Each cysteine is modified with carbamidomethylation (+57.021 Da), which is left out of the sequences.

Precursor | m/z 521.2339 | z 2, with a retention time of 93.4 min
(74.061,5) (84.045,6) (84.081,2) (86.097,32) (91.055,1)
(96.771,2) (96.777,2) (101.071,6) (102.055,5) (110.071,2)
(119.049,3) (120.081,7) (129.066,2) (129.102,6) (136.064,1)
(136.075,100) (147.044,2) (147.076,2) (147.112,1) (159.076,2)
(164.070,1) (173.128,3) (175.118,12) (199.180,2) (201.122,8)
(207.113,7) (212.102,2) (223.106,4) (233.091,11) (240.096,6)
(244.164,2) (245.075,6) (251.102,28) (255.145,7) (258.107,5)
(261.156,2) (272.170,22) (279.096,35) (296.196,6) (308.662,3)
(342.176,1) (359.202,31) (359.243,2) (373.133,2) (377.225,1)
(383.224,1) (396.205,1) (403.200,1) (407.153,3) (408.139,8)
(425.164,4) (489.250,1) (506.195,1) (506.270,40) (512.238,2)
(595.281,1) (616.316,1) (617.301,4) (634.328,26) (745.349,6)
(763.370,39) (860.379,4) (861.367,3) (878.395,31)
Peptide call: YDEQFSPR [confident]
Mods: none | Chemical formula: C46H64N12O16 | Precursor mass error: -3.0 ppm | Matched intensity: 76% | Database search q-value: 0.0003 | Observed mass: 1040.453 Da
Annotated peaks:
84.045  Imm-E-H2O
101.071  Imm-Q
102.055  Imm-E
120.081  Imm-F
136.075  Imm-Y
175.118  y1
240.096  internal EQ-H2O
245.075  internal DE
251.102  a2
255.145  y2-NH3
258.107  internal EQ
272.170  y2
279.096  b2
308.662  y5-H2O++
342.176  y3-NH3
359.202  y3
373.133  internal DEQ
408.139  b3
506.270  y4
616.316  y5-H2O
617.301  y5-NH3
634.328  y5
763.370  y6
860.379  y7-H2O
861.367  y7-NH3
878.395  y7

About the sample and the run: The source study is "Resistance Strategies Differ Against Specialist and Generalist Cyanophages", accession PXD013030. Recorded for this sample: organism: Synechococcus; treatment: cyanophage infection. The enzyme used for digestion was trypsin. Fragmentation by HCD; spectra measured on Q Exactive.